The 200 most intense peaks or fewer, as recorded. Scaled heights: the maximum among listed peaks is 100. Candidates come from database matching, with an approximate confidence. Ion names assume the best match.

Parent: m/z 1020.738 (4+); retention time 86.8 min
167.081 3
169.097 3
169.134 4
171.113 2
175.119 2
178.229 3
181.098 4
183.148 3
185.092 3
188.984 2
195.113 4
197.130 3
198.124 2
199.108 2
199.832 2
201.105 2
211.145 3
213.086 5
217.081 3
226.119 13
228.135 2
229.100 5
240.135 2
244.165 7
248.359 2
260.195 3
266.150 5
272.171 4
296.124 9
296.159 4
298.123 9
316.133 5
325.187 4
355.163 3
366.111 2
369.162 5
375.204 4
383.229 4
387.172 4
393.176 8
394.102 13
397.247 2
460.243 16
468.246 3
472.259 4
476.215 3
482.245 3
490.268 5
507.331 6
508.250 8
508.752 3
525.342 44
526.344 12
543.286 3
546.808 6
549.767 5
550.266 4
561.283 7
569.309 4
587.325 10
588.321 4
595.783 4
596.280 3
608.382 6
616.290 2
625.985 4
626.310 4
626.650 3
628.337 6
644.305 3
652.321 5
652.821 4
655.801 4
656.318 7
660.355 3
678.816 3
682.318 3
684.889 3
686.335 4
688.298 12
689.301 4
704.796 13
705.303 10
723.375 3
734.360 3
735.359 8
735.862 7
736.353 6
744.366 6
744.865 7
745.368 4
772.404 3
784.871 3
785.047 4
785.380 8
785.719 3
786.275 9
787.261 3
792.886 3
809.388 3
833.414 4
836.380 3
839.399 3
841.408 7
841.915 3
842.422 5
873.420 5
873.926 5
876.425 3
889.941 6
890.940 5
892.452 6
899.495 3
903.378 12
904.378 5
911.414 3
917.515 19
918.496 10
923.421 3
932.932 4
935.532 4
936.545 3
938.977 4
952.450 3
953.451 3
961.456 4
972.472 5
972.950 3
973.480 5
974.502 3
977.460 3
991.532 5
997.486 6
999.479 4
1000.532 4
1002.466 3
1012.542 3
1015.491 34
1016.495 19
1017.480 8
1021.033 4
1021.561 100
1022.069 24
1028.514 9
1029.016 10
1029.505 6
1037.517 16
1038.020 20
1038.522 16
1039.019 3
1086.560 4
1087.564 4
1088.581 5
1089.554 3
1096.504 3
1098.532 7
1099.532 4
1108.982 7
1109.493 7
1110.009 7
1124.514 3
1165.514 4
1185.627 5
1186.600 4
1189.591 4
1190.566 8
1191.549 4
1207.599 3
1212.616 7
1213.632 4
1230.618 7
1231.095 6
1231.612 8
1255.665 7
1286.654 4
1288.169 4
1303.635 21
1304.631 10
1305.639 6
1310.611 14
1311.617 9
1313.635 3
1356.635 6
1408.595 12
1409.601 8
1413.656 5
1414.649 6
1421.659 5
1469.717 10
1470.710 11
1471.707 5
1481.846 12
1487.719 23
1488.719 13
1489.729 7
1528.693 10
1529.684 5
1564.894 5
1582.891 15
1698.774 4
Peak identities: 183.15 = a2 | 211.15 = b2 | 260.20 = y2 | 266.15 = internal PPA | 296.16 = internal PPT | 298.12 = internal PMS-H2O | 316.13 = internal PMS | 355.16 = internal PQE | 387.17 = internal PMSA | 394.10 = internal PDT(+79.97) | 468.25 = b4 | 490.27 = internal PPPPT | 508.25 = y9++ | 508.75 = y9++ iso1 | 525.34 = y5 | 526.34 = y5 iso1 | 549.77 = y10-H3PO4++ | 550.27 = y10-H3PO4++ iso1 | 587.33 = internal PPPPPT | 608.38 = y6-H3PO4 | 652.32 = b12++ | 652.82 = b12++ iso1 | 655.80 = y12-H3PO4++ | 704.80 = y12++ | 705.30 = y12++ iso1 | 735.36 = b14-H2O++ | 735.86 = b14-H2O++ iso1 | 744.37 = b14++ | 744.87 = b14++ iso1 | 745.37 = b14++ iso2 | 792.89 = b15++ | 841.41 = b16++ | 841.92 = b16++ iso1 | 842.42 = b16++ iso2 | 889.94 = b17++ | 917.52 = y9-H3PO4 | 997.49 = y9-H2O | 1015.49 = y9 | 1016.50 = y9 iso1 | 1028.51 = b20-H2O++ | 1029.02 = b20-H2O++ iso1 | 1037.52 = b20++ | 1038.02 = b20++ iso1 | 1038.52 = b20++ iso2 | 1039.02 = b20++ iso3 | 1098.53 = y10-H3PO4 | 1099.53 = y10-H3PO4 iso1 | 1191.55 = y22-NH3++ | 1303.64 = b12 | 1304.63 = b12 iso1 | 1305.64 = b12 iso2 | 1310.61 = y12-H3PO4 | 1311.62 = y12-H3PO4 iso1 | 1408.60 = y12 | 1409.60 = y12 iso1 | 1469.72 = b14-H2O | 1470.71 = b14-H2O iso1 | 1471.71 = b14-H2O iso2 | 1487.72 = b14 | 1488.72 = b14 iso1 | 1489.73 = b14 iso2
Shortlist:
#1 IPQEPRPSPEGDPSPPPPPTPMSALVPDT(+79.97)PPDT(+79.97)PPALK, 0.90
PTMs: phosphorylation on T29 and phosphorylation on T33
Chemical formula: C176H277N43O62P2S
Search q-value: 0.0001
Residues whose order the peaks leave open: I1-P2, Q3-E4, P5-D12, P13-S14, P18-T20, P21-V26, P27-T29, P30-T33, P34-A36, L37-K38

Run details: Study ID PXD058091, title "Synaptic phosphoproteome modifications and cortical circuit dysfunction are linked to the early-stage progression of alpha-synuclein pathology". Organism(s): Mus musculus. Proteins were subjected to digestion with trypsin. Precursors were fragmented using HCD; instrument: Orbitrap Fusion Lumos.